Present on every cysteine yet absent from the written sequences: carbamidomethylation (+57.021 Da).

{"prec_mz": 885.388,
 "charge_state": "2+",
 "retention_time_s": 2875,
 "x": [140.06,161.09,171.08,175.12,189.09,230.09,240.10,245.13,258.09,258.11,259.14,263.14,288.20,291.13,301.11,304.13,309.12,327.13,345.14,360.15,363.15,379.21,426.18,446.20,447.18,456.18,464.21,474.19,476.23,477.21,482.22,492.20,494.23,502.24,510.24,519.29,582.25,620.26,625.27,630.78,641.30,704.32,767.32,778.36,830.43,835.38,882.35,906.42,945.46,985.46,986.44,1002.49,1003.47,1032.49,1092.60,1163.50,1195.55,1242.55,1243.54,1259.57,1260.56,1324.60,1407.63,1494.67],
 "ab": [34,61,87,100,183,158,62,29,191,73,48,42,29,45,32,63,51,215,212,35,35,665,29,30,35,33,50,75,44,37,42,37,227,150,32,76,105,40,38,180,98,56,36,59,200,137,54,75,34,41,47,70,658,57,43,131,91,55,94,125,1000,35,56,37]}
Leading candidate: STSSFPCPAGHFN[Deamidated]GFR - high, 99%
Modified residues: deamidation on N13 | Bond coverage: 12 of 15 | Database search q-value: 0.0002 | Precursor neutral mass: 1768.761 Da | Order taken from the database: S1-T2, G14-F15
Labelled peaks: a2 = 161.09 | b2-H2O = 171.08 | y1 = 175.12 | b2 = 189.09 | int. PC-CO = 230.09 | int. FP = 245.13 | int. PC = 258.09 | b3-H2O = 258.11 | b4-H2O = 345.14 | b4 = 363.15 | y3 = 379.21 | int. PCPA = 426.18 | y4-H2O = 476.23 | b5-H2O = 492.20 | y4 = 494.23 | y9 2+ = 502.24 | int. PAGHF = 510.24 | y10 2+ = 582.25 | int. PCPAGH = 620.26 | int. PAGHFN[Deamidated] = 625.27 | y11 2+ = 630.78 | y5 = 641.30 | y12 2+ = 704.32 | y6 = 778.36 | y7 = 835.38 | y8 = 906.42 | y9-NH3 = 986.44 | y9 = 1003.47 | y10 = 1163.50 | y11-NH3 = 1243.54 | y11 = 1260.56 | y12 = 1407.63

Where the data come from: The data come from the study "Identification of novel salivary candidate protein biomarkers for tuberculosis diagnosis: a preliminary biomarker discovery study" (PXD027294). The sample analysed here came from Homo sapiens. Recorded for this sample: material: saliva. Digestion enzyme: trypsin. MS/MS on Q Exactive, fragmentation by HCD.